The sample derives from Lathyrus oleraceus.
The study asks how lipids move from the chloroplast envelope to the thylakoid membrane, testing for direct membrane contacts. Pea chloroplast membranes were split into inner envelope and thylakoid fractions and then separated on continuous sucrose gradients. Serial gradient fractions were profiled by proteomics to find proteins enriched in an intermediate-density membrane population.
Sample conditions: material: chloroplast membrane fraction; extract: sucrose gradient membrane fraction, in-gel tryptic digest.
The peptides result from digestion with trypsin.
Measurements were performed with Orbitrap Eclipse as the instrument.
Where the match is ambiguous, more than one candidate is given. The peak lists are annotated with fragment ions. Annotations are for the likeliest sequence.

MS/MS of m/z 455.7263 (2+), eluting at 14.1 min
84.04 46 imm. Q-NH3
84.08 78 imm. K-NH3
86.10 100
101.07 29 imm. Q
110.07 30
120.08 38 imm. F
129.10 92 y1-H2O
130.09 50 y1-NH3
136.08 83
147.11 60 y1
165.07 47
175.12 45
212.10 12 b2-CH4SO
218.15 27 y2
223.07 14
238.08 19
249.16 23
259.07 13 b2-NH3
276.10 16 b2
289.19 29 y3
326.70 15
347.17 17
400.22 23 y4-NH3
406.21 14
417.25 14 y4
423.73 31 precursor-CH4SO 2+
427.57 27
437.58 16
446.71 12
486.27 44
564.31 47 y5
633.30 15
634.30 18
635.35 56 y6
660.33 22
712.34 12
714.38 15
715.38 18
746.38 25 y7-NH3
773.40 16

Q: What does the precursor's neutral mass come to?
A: Computed: 909.438 Da. Method: (m/z − 1.00728) × 2.

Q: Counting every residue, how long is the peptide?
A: Length: 8 residues.

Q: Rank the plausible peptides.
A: {"M[Oxidation]QAFQAAK": "high"}

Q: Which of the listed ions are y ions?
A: y1, y2, y3, y4, y5 and y6.

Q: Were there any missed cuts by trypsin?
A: The peptide contains none.

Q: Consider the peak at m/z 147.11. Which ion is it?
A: That peak, m/z 147.11, is y1: the last residue (K), charge 1+.

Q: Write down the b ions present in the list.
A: b2.